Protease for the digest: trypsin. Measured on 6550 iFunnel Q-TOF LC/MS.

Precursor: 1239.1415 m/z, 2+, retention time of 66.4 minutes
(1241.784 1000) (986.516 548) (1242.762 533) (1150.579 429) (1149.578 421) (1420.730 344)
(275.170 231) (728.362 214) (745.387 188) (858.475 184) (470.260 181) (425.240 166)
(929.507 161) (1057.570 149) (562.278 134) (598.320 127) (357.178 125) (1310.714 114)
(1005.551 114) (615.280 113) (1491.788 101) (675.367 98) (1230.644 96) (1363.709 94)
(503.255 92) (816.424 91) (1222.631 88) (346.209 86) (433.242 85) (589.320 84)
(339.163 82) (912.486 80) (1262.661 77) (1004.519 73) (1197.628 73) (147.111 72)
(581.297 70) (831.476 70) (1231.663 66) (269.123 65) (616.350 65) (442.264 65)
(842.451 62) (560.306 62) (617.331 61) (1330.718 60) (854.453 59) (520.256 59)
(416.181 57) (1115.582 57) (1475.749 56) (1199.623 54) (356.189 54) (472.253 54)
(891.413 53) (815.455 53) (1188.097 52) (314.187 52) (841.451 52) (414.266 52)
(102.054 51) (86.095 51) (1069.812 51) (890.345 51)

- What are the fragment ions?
  86.095 (imm L/I), 102.054 (imm E), 147.111 (y1), 275.170 (y3), 339.163 (b3-H2O), 346.209 (y4), 357.178 (b3), 425.240 (PDVI internal), 433.242 (y5), 442.264 (a4), 470.260 (b4), 562.278 (y6), 581.297 (b5-NH3), 598.320 (b5), 675.367 (y7), 728.362 (b6-NH3), 745.387 (b6), 841.451 (b7-NH3), 858.475 (b7), 912.486 (b8-NH3), 929.507 (b8), 986.516 (y10), 1004.519 (y19++), 1057.570 (b9), 1149.578 (y11), 1150.579 (y11 iso1), 1197.628 (b11-H2O), 1230.644 (parent-NH3++), 1262.661 (y12), 1310.714 (b12-H2O), 1363.709 (y13), 1420.730 (y14), 1491.788 (b13)

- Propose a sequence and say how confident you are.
  LENIQFLAQGTIYPDVIESAGAK
Confidence in the match: confident